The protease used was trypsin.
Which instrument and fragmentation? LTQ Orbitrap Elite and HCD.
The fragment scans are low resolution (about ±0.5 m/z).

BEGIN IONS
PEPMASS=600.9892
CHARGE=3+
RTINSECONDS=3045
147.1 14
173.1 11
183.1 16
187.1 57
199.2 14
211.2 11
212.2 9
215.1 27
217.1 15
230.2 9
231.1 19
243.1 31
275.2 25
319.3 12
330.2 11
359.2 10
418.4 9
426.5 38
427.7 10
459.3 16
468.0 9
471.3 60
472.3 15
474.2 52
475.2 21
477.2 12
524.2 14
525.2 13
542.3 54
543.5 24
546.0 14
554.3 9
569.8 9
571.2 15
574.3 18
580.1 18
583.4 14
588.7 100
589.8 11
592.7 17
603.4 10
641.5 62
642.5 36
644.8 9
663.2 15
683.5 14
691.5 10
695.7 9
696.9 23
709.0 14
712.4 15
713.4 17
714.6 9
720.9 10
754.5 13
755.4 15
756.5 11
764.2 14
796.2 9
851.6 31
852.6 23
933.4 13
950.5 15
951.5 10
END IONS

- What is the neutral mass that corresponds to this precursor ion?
  Taking the proton mass 1.00728 off the m/z and then multiplying by 3 gives 1799.946 Da.

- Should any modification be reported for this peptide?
  Negative.

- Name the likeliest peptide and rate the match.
  LESFPFNDPLVAPNLK (almost certain, 99%)

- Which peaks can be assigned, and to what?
  y1 (147.1), y4 (471.3), y5 (542.3), y6 (641.5), y7 (754.5), y8 (851.6), y8++ (426.5), y12++ (663.2), b2 (243.1), b3 (330.2), b4 (477.2), b5 (574.3), b9++ (524.2), a2 (215.1), y4 M+1 (472.3), y5 M+1 (543.5)

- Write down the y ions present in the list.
  y1, y4, y5, y6, y7, y8 and y12.